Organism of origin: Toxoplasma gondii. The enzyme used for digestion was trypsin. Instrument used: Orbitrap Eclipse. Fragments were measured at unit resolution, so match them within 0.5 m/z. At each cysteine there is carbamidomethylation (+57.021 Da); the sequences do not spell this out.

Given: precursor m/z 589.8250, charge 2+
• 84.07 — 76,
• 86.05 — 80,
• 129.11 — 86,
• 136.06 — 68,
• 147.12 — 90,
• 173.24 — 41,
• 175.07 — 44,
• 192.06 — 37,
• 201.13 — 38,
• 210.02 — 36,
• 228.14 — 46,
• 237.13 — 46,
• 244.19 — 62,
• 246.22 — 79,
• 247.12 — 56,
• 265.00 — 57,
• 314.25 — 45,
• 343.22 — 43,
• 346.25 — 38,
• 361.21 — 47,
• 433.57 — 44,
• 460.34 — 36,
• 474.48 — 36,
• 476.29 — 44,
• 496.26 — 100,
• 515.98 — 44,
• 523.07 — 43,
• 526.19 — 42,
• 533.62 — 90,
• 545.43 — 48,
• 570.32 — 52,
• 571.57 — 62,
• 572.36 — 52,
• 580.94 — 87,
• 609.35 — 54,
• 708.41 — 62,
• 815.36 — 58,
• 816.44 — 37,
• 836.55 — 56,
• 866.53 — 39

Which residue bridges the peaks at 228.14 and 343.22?
They sit 115.08 apart, and that matches aspartate (D) (residue mass 115.03).

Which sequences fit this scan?
1) LNDKVLYGEK, 99%

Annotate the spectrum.
129.11 [y1-H2O], 136.06 [Y immonium], 147.12 [y1], 228.14 [b2], 343.22 [b3], 476.29 [y8 2+], 496.26 [y4], 570.32 [b5], 580.94 [precursor-H2O 2+], 609.35 [y5], 708.41 [y6], 836.55 [y7]

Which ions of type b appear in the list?
b2, b3 and b5.

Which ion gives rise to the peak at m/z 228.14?
That peak, m/z 228.14, is b2: the first 2 residues (LN), charge 1+.

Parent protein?
Heat shock protein HSP21 (HSP21, A0A125YS40), residues 128 to 137.